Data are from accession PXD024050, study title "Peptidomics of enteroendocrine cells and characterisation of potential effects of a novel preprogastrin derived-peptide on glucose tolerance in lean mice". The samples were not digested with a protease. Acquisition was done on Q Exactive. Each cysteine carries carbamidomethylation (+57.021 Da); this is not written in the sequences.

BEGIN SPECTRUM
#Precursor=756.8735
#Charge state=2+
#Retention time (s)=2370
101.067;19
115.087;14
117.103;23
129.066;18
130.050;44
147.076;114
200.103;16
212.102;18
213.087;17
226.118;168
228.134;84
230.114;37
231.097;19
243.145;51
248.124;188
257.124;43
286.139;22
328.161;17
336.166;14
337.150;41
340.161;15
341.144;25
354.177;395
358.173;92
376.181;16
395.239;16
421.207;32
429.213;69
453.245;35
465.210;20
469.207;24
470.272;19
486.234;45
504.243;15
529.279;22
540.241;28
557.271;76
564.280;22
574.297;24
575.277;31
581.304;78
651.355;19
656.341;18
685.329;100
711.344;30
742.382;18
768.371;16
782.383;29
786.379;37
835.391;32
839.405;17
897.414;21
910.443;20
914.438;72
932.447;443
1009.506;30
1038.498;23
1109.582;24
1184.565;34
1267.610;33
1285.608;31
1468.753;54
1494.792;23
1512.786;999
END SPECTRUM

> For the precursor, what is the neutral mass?
1511.732 Da, obtained as 2 × (m/z − 1.00728).

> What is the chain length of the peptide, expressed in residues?
The peptide is 14 residues long.

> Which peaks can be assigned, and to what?
y1 +Q 147.08 | y2 +T 248.12 | y3 +Q 376.18 | y5 +GA 504.24 | y6 +A 575.28 | y8 +PY 835.39 | y9 +P 932.45 | y12 +PQQ 1285.61 | b2 +VQ 228.13 | b4 +PQ 453.25 | b5 +Q 581.30 | b9 1009.51 | y1-H2O 129.07 | y1-NH3 130.05 | y2-H2O 230.11 | y2-NH3 231.10 | y3-H2O 358.17 | y4-H2O 429.21 | y5-H2O 486.23 | y6-H2O 557.27 | y9-H2O 914.44 | y12-H2O 1267.61 | b5-NH3 564.28 | internal AGA 200.10 | internal GAQ 257.12 | internal AGAQ 328.16 | internal QPQ 354.18 | internal PQQPPY 711.34

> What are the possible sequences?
{"VQPQQPPYAGAQTQ": "secure, 99%"}

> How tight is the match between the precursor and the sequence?
Referenced to the computed m/z of 756.8757, the error is -2.9 ppm.